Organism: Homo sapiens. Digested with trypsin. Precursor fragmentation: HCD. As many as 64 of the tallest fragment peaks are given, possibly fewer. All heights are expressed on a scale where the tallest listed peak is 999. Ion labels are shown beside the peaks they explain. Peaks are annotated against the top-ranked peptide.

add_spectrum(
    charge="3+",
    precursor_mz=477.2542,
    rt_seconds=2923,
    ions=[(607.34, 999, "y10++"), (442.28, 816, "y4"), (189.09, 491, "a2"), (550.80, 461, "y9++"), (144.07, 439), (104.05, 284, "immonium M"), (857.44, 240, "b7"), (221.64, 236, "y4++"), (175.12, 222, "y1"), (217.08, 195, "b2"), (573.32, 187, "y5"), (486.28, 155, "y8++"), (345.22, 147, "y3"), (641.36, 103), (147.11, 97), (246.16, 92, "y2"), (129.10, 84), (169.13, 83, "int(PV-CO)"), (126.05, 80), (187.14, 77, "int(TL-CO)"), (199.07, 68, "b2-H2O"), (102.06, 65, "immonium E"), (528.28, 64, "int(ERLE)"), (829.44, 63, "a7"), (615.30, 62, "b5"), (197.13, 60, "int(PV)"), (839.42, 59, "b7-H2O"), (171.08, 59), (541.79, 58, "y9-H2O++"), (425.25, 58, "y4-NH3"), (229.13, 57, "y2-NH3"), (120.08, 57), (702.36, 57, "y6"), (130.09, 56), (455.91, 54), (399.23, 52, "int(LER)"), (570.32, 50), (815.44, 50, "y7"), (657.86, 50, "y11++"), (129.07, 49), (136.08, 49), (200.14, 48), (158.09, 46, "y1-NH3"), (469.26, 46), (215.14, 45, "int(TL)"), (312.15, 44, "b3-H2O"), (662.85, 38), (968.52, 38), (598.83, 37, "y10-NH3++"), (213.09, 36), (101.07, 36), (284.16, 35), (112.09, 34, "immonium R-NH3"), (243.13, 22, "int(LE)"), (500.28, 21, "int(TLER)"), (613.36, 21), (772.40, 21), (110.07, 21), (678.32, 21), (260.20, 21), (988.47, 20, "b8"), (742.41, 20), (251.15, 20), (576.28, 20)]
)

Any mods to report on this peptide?
No, none to report.

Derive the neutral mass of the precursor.
Computed: 1428.741 Da. Method: (m/z − 1.00728) × 3.

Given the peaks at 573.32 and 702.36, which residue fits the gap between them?
For a gap of 129.04, the match is glutamate (E), with residue mass 129.04.

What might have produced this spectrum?
1. DTLERLEMPVAR 99%

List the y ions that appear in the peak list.
y1, y2, y3, y4, y5, y6, y7, y8, y9, y10 and y11.

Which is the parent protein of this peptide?
Schlafen-like protein 1 (SLFNL1, Q499Z3), residues 69 to 80.

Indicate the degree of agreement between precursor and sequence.
The calculated m/z equals 477.2538; accordingly, the error equals +0.9 ppm.